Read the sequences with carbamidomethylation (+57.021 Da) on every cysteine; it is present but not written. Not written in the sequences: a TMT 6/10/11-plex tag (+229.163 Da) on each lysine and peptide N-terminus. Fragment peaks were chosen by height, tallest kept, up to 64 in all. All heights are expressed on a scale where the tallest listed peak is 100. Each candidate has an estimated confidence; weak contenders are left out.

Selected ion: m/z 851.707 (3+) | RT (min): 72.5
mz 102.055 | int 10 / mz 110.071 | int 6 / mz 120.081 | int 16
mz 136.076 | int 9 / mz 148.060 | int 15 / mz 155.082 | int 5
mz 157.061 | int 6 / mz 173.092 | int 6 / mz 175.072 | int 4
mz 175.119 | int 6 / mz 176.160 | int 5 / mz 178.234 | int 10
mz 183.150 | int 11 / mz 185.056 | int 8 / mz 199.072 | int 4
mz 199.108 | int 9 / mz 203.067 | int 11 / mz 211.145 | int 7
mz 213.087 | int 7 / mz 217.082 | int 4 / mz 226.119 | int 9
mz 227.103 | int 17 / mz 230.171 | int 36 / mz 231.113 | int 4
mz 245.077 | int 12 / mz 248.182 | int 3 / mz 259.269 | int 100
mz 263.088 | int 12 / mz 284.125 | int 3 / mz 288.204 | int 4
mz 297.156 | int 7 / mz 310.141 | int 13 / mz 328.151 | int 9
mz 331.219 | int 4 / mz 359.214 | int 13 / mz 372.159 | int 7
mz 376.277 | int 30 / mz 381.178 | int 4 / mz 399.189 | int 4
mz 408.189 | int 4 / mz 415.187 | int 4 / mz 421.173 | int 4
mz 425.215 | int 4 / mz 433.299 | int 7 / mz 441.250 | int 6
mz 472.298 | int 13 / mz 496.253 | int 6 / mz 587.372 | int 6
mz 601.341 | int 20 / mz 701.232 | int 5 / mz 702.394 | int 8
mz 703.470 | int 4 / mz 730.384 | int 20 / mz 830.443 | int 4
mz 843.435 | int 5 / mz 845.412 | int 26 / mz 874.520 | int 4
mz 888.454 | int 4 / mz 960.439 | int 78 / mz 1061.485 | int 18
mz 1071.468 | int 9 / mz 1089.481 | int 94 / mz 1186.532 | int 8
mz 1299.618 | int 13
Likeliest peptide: ELEEDDEPLFTEPETAESDE (prob. 0.99)
PTMs: only the fixed ones; Chemical formula: C105[13C]4H162N21[15N]O48; Theoretical neutral mass: 2552.1016 Da; Explained intensity: 65%; Backbone bonds with an ion: 11 of 19; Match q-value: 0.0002; Protein's organism: Bacillus subtilis; Stretches of unproven order: F10-S18
Peak annotations: 102.055 = Imm-E; 120.081 = Imm-F; 148.060 = y1; 155.082 = internal-TA-18; 173.092 = internal-TA; 175.072 = internal-SD-28; 183.150 = internal-PL-28; 185.056 = internal-SD-18; 199.072 = internal-ES-18; 199.108 = internal-EP-28; 203.067 = internal-SD; 211.145 = internal-PL; 217.082 = internal-ES; 227.103 = internal-EP; 230.171 = cleaved tag; 245.077 = y2-18; 263.088 = y2; 310.141 = internal-TEP-18; 328.151 = internal-TEP; 331.219 = a1; 359.214 = b1; 399.189 = internal-PETA; 472.298 = b2; 601.341 = b3; 702.394 = a4; 730.384 = b4; 845.412 = b5; 960.439 = b6; 1061.485 = a7; 1071.468 = b7-18; 1089.481 = b7; 1186.532 = b8; 1299.618 = b9

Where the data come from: Organism(s): Bacillus subtilis PY79. Recorded for this sample: strain: PY79; material: mature spores; extract: high pH reversed-phase peptide fraction; fraction: 1. The digesting enzyme was trypsin. The mass spectrometer used for acquisition was Orbitrap Fusion.